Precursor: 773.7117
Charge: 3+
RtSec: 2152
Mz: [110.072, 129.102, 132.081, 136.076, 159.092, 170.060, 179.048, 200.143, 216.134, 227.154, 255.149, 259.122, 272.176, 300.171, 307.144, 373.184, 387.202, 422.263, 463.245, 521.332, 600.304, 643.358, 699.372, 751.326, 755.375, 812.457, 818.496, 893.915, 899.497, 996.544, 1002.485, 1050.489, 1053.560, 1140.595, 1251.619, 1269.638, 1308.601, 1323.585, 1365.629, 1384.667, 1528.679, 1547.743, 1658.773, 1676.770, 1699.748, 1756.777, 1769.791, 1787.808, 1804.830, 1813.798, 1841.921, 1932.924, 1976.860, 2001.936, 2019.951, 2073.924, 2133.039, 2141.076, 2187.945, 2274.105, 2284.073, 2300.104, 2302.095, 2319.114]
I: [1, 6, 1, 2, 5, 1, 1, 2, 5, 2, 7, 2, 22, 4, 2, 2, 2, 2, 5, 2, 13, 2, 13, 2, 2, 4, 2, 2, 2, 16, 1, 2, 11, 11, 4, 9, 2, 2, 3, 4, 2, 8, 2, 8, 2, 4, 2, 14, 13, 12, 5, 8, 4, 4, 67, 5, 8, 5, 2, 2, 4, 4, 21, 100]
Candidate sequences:
- WISKQEYDESGPSIVHRKC(cam) (confidence 99%)
Modified residues: carbamidomethylation on C19 | Molecular formula: C101H155N29O32S | Calculated mass: 2318.1114 Da | Observed mass: 2318.113 Da | Stretches of unproven order: E6-Y7
Ion assignments: p (2319.114) | y17 (2019.951) | a2 (272.176) | y8 (996.544) | y15-NH3 (1787.808) | y5 (699.372) | y4 (600.304) | y15 (1804.830) | y9 (1053.560) | y10 (1140.595) | y11 (1269.638) | y14 (1676.770) | y16 (1932.924) | y18 (2133.039) | internal SK (216.134) | b18 (2141.076) | Imm-W (159.092) | y3 (463.245) | y6 (812.457) | y12 (1384.667) | b2 (300.171) | y11-H2O (1251.619) | y17-H2O (2001.936) | b8 (1050.489) | b11 (1323.585) | y14-H2O (1658.773) | y7 (899.497) | Imm-Y (136.076) | internal VHRK (521.332) | y2 (307.144) | b6-NH3 (755.375) | b3 (387.202) | internal HRK (422.263) | y15-H2O²⁺ (893.915) | b5 (643.358) | Imm-H (110.072) | y1 (179.048)

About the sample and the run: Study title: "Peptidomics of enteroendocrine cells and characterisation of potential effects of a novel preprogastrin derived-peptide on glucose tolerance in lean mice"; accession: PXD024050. Organism of origin: Mus musculus. Enzyme field: none; sample not digested. MS instrument: Q Exactive.